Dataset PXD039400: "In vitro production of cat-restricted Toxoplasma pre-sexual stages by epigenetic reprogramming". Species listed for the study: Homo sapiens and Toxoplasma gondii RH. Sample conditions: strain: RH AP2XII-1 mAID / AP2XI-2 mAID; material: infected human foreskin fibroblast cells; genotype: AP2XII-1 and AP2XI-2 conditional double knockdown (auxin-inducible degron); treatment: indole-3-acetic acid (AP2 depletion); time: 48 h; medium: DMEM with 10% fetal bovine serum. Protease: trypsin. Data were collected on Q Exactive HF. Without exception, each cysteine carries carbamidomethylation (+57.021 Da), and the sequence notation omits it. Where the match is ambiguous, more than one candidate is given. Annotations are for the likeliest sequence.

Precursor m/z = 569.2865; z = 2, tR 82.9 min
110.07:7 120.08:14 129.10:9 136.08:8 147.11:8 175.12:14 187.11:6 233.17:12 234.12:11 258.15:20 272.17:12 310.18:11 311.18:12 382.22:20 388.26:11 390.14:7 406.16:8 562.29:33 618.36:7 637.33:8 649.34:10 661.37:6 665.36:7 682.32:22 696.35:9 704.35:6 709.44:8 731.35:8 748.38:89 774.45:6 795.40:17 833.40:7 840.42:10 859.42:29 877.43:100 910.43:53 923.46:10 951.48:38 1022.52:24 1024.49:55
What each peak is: 120.08 imm(F), 175.12 y1, 233.17 a2, 562.29 y5, 731.35 y6-17, 748.38 y6, 859.42 y7-18, 877.43 y7, 1024.49 y8
Peptide call: IFEWGTTQR
P(correct): 0.90
Close rivals: none
Theoretical neutral mass: 1136.5615 Da | Explained intensity: 47% | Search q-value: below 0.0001 | Protein match: 5'-nucleotidase, C-terminal domain-containing protein (BN1205_037480, B6KST4) | Location: 228-236 | Organism: Toxoplasma gondii | Observed mass: 1136.558 Da